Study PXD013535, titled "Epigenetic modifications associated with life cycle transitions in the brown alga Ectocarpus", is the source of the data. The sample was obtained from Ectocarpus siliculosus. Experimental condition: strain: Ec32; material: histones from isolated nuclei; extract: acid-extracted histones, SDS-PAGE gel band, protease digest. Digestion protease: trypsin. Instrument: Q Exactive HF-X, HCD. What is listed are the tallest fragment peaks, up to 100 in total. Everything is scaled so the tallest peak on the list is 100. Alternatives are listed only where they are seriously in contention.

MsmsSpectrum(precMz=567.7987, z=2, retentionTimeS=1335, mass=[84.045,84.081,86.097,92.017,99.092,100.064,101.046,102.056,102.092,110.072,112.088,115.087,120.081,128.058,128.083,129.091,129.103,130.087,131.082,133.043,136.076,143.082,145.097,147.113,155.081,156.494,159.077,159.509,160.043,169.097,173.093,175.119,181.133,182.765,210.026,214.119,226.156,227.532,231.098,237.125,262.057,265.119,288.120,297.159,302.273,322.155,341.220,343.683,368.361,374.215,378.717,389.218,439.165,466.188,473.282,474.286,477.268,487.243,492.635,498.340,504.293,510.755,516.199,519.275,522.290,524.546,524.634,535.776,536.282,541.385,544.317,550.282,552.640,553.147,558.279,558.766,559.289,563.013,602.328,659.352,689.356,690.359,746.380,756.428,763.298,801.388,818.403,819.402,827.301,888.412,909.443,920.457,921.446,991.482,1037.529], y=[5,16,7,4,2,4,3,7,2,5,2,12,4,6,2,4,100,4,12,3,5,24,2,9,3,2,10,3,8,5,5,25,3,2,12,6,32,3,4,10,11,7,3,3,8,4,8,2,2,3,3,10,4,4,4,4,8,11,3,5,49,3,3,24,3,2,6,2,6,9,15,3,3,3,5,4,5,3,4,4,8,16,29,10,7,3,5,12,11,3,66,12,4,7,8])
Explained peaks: y(1) +R = 175.119; y(4) +QQL = 544.317; y(5) +D = 659.352; y(6) +S = 746.380; y(7) +Y = 909.443; y(8) +K = 1037.529; y(8)++ = 519.275; b(2) +PK = 226.156; b(3) +Y = 389.218; y(8)-NH3++ = 510.755; precursor-NH3++ = 559.289; imm(Q-NH3) = 84.045; imm(K-NH3) = 84.081; imm(L/I) = 86.097; imm(R-NH3) = 112.088; imm(Y) = 136.076
First choice: PKYSDQQLR
Certainty: confident
Calculated mass: 1133.5829 Da; Precursor mass error: -0.1 ppm; Share of listed intensity explained: 30%; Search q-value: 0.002; From protein: Large ribosomal subunit protein uL1c (rpl1, D1J715); Taxon: Ectocarpus siliculosus; Precursor neutral mass: 1133.583 Da; Cleavage: one end was not made by the enzyme